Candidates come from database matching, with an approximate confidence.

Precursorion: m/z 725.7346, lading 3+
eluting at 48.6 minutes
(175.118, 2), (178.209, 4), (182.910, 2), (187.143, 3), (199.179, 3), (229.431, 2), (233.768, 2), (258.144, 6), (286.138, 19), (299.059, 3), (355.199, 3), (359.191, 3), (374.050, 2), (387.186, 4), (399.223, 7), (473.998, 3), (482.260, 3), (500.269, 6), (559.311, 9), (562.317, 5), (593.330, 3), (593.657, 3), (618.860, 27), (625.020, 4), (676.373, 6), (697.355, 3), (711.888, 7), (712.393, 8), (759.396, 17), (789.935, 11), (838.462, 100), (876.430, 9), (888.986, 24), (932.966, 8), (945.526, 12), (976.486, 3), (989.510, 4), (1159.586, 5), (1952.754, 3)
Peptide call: DGLLTPGVADLGPGGISGRPVAR
Confidence: good
Not ruled out: none
Modifications: none
Calculated monoisotopic mass: 2174.1808 Da
Precursor error: +0.6 ppm
Bond coverage: 9 of 22
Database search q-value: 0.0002
Protein's organism: Mycolicibacterium smegmatis
Measured neutral mass: 2174.182 Da
Residues whose order the peaks leave open: D1-L3, G7-V8, G12-A22
Ion assignments:
838.462 y18 2+
618.860 y13 2+
888.986 y19 2+
286.138 b3
945.526 y20 2+
789.935 y17 2+
712.393 y15 2+ iso1
711.888 y15 2+
399.223 b4
258.144 a3
500.269 b5
676.373 y14 2+
562.317 y12 2+
482.260 b5-H2O
355.199 int. TPGV
175.118 y1

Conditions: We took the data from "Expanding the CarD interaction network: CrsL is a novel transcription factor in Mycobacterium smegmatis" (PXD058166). The material is from Mycolicibacterium smegmatis. Sample conditions: material: cells; genotype: CarD-FLAG; treatment: anhydrotetracycline induction; dose: 1 ng/mL anhydrotetracycline; time: exponential phase (6 h); medium: Middlebrook 7H9 with 0.2% glycerol and 0.05% Tween 80; extract: anti-FLAG immunoprecipitation eluate. Digested with trypsin. Data were collected with HCD fragmentation on Orbitrap Fusion Lumos.